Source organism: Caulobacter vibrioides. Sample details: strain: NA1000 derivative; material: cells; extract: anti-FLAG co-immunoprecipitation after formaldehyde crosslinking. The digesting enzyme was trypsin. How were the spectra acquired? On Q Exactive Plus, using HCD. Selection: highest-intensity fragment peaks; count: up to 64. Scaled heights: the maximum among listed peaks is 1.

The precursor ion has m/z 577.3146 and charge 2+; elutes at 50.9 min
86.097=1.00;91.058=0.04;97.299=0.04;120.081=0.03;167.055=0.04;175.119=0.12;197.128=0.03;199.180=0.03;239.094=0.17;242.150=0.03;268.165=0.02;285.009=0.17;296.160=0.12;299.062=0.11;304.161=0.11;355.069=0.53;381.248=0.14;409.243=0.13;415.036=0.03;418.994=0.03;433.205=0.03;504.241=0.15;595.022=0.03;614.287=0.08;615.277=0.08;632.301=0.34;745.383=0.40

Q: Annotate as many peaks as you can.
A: 86.097 -> imm(L/I), 175.119 -> y1, 197.128 -> a2, 242.150 -> int IQ, 268.165 -> a3, 296.160 -> b3, 304.161 -> y2, 381.248 -> a4, 409.243 -> b4, 433.205 -> y3, 504.241 -> y4, 614.287 -> y5-H2O, 615.277 -> y5-NH3, 632.301 -> y5, 745.383 -> y6

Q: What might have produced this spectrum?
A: (pyro)-QIALIQAEER [0.99]

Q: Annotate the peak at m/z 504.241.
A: For m/z 504.241, the assignment is y4: the last 4 residues (AEER), charge 1+.